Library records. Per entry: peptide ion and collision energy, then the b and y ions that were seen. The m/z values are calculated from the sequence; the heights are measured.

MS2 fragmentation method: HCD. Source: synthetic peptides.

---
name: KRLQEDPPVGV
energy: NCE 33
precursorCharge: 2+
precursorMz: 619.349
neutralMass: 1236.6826
mz: [118.086,175.108,285.203,328.198,371.229,385.711,434.238,468.282,482.764,526.346,532.298,560.809,655.389,770.416,867.468,1063.589,1120.611]
y: [30,90,20,10,120,40,330,610,500,20,220,80,80,1000,220,70,30]
label: ["y1","y2","b2","b5++","y4","b6++","b7++","y5","b8++","b4","b9++","b10++","b5","b6","b7","b9","b10"]

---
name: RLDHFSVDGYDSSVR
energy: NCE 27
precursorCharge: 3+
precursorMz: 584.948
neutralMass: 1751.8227
mz: [175.119,261.643,335.177,378.693,385.219,428.227,448.251,485.741,514.251,522.278,563.278,595.783,653.297,669.347,726.342,756.379,783.363,898.390,970.474,997.458,1027.496,1084.491]
y: [91,212,485,939,151,91,273,697,242,788,394,61,91,91,182,91,667,1000,61,333,30,364]
label: ["y1","b4++","b5++","b6++","b3","b7++","y4","b8++","b9++","b4","y5","b10++","b11++","b5","y6","b6","y7","y8","b8","y9","b9","y10"]

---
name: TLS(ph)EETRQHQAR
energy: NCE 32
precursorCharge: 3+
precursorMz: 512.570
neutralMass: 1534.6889
mz: [175.119,215.139,246.156,256.140,374.215,382.137,398.220,448.744,511.274,513.265,577.787,639.332,661.286]
y: [220,610,70,50,180,30,140,940,130,980,1000,120,940]
label: ["y1","b2","y2","y4++","y3","b3","y6++","y7++","y4","y8++","y9++","y5","y10++"]

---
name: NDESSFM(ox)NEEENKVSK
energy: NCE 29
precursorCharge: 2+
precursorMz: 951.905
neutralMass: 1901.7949
mz: [147.113,230.077,234.145,333.213,359.120,446.152,461.308,533.184,575.351,612.282,685.816,704.394,729.332,772.849,833.436,837.370,878.852,894.883,962.479,1076.522,1223.557,1328.458,1370.626,1457.658,1544.690,1669.665]
y: [180,790,1000,370,580,250,150,70,250,120,130,180,260,400,330,350,80,170,210,470,290,110,240,290,180,160]
label: ["y1","b2","y2","y3","b3","b4","y4","b5","y5","y10++","y11++","y6","y12++","y13++","y7","y14++","b15++","y15++","y8","y9","y10","b11","y11","y12","y13","b14"]

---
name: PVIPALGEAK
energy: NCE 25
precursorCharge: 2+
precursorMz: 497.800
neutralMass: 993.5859
mz: [197.128,218.150,310.213,343.198,399.740,404.214,517.298,588.335,685.388,777.451,798.472,897.540]
y: [650,30,320,40,60,20,10,20,1000,20,360,70]
label: ["b2","y2","b3","y7++","y8++","y4","y5","y6","y7","b8","y8","y9"]

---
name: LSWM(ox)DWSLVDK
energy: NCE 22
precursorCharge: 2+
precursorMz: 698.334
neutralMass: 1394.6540
mz: [147.113,201.123,262.140,361.208,387.203,474.292,505.237,534.238,561.324,598.276,641.792,649.265,747.404,835.344,862.430,922.376,1009.466,1035.460,1134.529,1195.545,1249.556,1282.577]
y: [60,90,210,100,30,40,10,60,110,1000,310,60,90,20,180,20,190,20,50,110,20,70]
label: ["y1","b2","y2","y3","b3","y4","y8++","b4","y5","y9++","y10++","b5","y6","b6","y7","b7","y8","b8","b9","y9","b10","y10"]

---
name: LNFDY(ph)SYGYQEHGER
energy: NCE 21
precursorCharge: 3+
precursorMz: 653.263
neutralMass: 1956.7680
mz: [175.119,228.134,361.183,375.203,378.175,488.218,490.230,498.242,569.749,613.265,627.284,734.780,755.343,792.294,865.828,922.849,975.428]
y: [20,360,20,50,30,70,30,20,40,90,30,190,20,350,1000,210,20]
label: ["y1","b2","y3","b3","y6++","y8++","b4","y4","y9++","y10++","y5","y11++","y6","y12++","y13++","y14++","y8"]

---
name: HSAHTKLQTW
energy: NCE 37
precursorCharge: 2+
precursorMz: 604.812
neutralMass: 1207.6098
mz: [205.097,225.098,296.135,306.145,331.672,388.214,433.194,434.203,457.248,502.767,534.242,662.337,675.382,775.421,776.430,903.480,913.489,984.526,1071.558]
y: [670,1000,440,600,150,90,350,120,120,140,330,280,150,190,160,210,120,160,160]
label: ["y1","b2","b3","y2","b6++","b7++","b4","y3","y7++","b9++","b5","b6","y5","b7","y6","b8","y7","y8","y9"]

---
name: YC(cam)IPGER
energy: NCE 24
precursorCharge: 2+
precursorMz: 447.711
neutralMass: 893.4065
mz: [175.119,229.622,324.101,361.183,366.179,437.185,458.236,571.320,731.350]
y: [30,20,560,20,20,70,1000,470,130]
label: ["y1","y4++","b2","y3","y6++","b3","y4","y5","y6"]

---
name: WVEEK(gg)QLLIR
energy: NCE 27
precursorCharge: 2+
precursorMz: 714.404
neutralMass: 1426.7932
mz: [175.119,286.155,288.203,401.287,415.198,442.787,514.371,544.240,571.830,621.364,642.430,786.378,884.568,914.437,1013.610,1027.521,1140.605,1142.653,1241.721,1253.689]
y: [220,300,180,190,70,20,140,50,240,140,190,60,190,40,280,70,70,1000,110,90]
label: ["y1","b2","y2","y3","b3","y6++","y4","b4","y8++","y9++","y5","b5","y6","b6","y7","b7","b8","y8","y9","b9"]

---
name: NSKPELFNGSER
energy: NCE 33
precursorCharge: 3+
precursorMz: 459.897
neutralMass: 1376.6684
mz: [175.119,202.082,304.162,330.177,391.194,448.215,524.757,556.273,562.258,588.804,669.357,709.326,816.425,822.410,951.453,1048.506]
y: [310,30,510,40,130,680,50,160,1000,20,210,230,20,50,30,70]
label: ["y1","b2","y2","b3","y3","y4","y9++","b5","y5","y10++","b6","y6","b7","y7","y8","y9"]

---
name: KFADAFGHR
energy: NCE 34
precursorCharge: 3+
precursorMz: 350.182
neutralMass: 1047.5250
mz: [156.593,175.119,185.103,258.638,276.171,294.156,312.178,347.208,351.670,369.199,387.188,462.235,516.268,533.272,587.305,702.332,773.369]
y: [120,590,90,70,30,50,170,90,30,1000,20,120,300,90,190,190,110]
label: ["y2++","y1","y3++","y4++","b2","y5++","y2","b3","y6++","y3","y7++","b4","y4","b5","y5","y6","y7"]

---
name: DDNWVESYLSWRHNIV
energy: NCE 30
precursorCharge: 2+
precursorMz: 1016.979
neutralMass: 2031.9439
mz: [231.061,345.104,482.272,531.183,630.252,638.373,702.357,751.891,759.294,824.453,844.931,846.326,901.898,911.485,958.440,959.466,1024.569,1187.632,1274.664,1403.707,1502.775]
y: [110,850,170,840,250,360,150,100,160,350,360,80,970,1000,710,140,610,310,590,790,230]
label: ["b2","b3","y4","b4","b5","y5","y11++","y12++","b6","y6","y13++","b7","b14++","y7","b15++","y15++","y8","y9","y10","y11","y12"]

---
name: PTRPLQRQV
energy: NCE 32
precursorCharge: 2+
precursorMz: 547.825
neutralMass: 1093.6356
mz: [199.108,355.209,425.256,448.775,489.286,565.346,693.404,740.441]
y: [67,400,467,67,200,67,133,1000]
label: ["b2","b3","b7++","y7++","b8++","b5","b6","y6"]